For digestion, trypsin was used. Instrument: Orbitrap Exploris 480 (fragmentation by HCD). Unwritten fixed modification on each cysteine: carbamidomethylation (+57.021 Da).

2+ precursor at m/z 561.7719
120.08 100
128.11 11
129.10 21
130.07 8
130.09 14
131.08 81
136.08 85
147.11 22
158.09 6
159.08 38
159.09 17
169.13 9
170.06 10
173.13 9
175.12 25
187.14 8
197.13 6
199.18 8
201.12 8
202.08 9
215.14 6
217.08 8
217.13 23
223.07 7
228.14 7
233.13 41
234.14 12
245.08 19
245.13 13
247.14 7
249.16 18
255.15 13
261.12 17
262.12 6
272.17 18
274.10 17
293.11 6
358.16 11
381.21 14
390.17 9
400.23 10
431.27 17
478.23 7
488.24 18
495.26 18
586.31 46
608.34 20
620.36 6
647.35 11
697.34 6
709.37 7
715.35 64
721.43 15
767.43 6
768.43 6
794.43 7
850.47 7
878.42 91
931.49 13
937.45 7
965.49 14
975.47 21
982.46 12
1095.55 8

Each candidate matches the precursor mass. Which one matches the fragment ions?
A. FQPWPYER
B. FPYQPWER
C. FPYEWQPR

Option: C; peptide: FPYEWQPR. Tally of matched b and y ions: 3 for A, 6 for B and 9 for C.

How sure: confident, 99%
Interpreted peaks: 120.08 [imm F]; 136.08 [imm Y]; 158.09 [y1-NH3]; 159.09 [imm W]; 175.12 [y1]; 217.13 [a2]; 233.13 [internal PY-CO]; 245.13 [b2]; 255.15 [y2-NH3]; 261.12 [internal PY]; 272.17 [y2]; 293.11 [internal YE]; 390.17 [internal PYE]; 400.23 [y3]; 488.24 [y7 2+]; 586.31 [y4]; 697.34 [y5-H2O]; 715.35 [y5]; 878.42 [y6]; 975.47 [y7]
Likely co-fragmented peptide: SADELLNFSK (2+, m/z 562.29): 147.11 [y1]; 159.08 [b2]; 234.14 [y2]; 274.10 [b3]; 381.21 [y3]; 495.26 [y4]; 608.34 [y5]; 721.43 [y6]; 965.49 [y8]